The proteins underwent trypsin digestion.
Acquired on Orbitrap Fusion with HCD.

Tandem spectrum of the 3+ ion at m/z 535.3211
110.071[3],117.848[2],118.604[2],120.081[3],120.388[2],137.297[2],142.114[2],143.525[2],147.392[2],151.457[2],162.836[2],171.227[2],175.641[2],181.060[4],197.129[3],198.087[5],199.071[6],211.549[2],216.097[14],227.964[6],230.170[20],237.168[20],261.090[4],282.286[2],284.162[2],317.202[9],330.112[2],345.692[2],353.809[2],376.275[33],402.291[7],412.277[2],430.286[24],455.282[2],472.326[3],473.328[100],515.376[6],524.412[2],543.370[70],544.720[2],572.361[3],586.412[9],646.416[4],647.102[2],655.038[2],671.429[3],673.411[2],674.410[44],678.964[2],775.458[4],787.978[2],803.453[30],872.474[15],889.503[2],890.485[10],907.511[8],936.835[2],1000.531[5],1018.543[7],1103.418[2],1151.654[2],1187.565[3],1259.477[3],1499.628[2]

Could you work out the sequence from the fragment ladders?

The precursor's neutral mass is 1602.941 Da, given m/z 535.3211 and charge 3+.

y series, read from the C-terminus, beginning at water plus a proton (19.018):
y1 376.275: +357.257 = K(+229.16)
y2 473.328: +97.053 = P
y3 586.412: +113.084 = L/I
Last y -> MH+ (whole peptide): 1017.54 = an unassigned stretch

Take a proton (1.007) as the start and read the b series from the N-terminus:
b1 317.202: +316.195 = S with the terminal +229.16
b2 430.286: +113.084 = L/I
b3 543.370: +113.084 = L/I
b4 674.410: +131.040 = M
b5 803.453: +129.043 = E
b6 890.485: +87.032 = S
b7 1018.543: +128.058 = Q
Spacing between the final b ion and MH+ minus water: 567.40 = an unassigned stretch

The peptide [TMT6plex]-SIIMESQLPK[TMT6plex] is the match, with a theoretical mass of 1602.942 Da. Note that the steps do not separate L from I.

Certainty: near certain
Assigned peaks:
376.28: y1+ +K[TMT6plex]
473.33: y2+ +P
237.17: y2++
586.41: y3+ +L
317.20: b1+ +[TMT6plex]-S
430.29: b2+ +I
543.37: b3+ +I
674.41: b4+ +M
803.45: b5+ +E
890.49: b6+ +S
1018.54: b7+ +Q
412.28: b2-H2O+
872.47: b6-H2O+
1000.53: b7-H2O+
402.29: a2+
515.38: a3+
646.42: a4+
775.46: a5+
198.09: SQ-H2O internal
216.10: SQ internal
261.09: ME internal
230.17: intact tag